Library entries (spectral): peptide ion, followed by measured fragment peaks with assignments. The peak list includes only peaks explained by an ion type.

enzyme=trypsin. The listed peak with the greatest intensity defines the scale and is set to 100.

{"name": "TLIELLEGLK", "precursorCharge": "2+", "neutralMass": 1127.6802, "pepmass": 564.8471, "peaks": [[147.1127,7,"y1"],[187.1440,100,"a2"],[215.1376,43,"b2"],[227.1757,2,"int(LI)"],[243.1340,11,"int(IE)"],[317.2184,14,"y3"],[356.2206,8,"int(LIE)"],[559.3458,12,"y5"],[672.4296,28,"y6"],[783.4589,8,"y7-18"],[801.4720,51,"y7"],[914.5556,70,"y8"]]}
Probability: 0.99

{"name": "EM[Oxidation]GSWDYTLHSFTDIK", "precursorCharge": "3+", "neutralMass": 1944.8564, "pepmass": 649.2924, "peaks": [[102.0551,21,"a1"],[110.0716,51,"immonium H"],[120.0806,31,"immonium F"],[136.0753,32,"immonium Y"],[147.1120,100,"y1"],[159.0915,70,"immonium W"],[213.0871,29,"b2-64"],[274.1193,12,"int(SW)"],[302.1111,24,"int(WD)"],[316.0973,18,"b3-18"],[403.1295,18,"b4-18"],[446.1684,11,"int(GSWD)"],[710.3742,72,"y6"],[829.4174,12,"y7-18"],[847.4318,100,"y7"],[960.5204,45,"y8"],[1061.5647,60,"y9"],[1224.6233,42,"y10"],[1339.6542,42,"y11"],[1508.7142,20,"y12-17"],[1525.7368,34,"y12"],[1612.7628,15,"y13"],[1651.7719,19,"y14-18"],[1669.7893,41,"y14"]]}
Probability: 0.99

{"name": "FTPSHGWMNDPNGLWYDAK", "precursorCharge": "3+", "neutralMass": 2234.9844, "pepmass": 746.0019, "peaks": [[110.0715,31,"immonium H"],[120.0805,98,"immonium F"],[159.0909,47,"immonium W"],[212.1023,18,"int(PN)"],[218.1499,52,"y2"],[221.1286,97,"a2"],[249.1252,39,"b2"],[269.1244,14,"int(PNG)"],[322.1521,11,"int(PSH)"],[333.1784,29,"y3"],[465.1762,12,"int(WYD)"],[496.2420,48,"y4"],[565.2516,24,"int(PSHGW)"],[682.3195,92,"y5"],[696.2899,22,"int(PSHGWM)"],[795.3979,20,"y6"],[813.3691,15,"b7"],[852.4259,61,"y7"],[944.4055,13,"b8"],[949.4477,13,"y8-17"],[966.4694,44,"y8"],[1045.5044,11,"y9-18"],[1046.4965,25,"y9-17"],[1058.4431,10,"b9"],[1063.5203,100,"y9"],[1173.4783,38,"b10"],[1178.5463,10,"y10"],[1292.5931,10,"y11"],[1803.7928,13,"y15"],[1969.8599,18,"y17-18"],[1987.8710,33,"y17"]]}
Probability: 0.99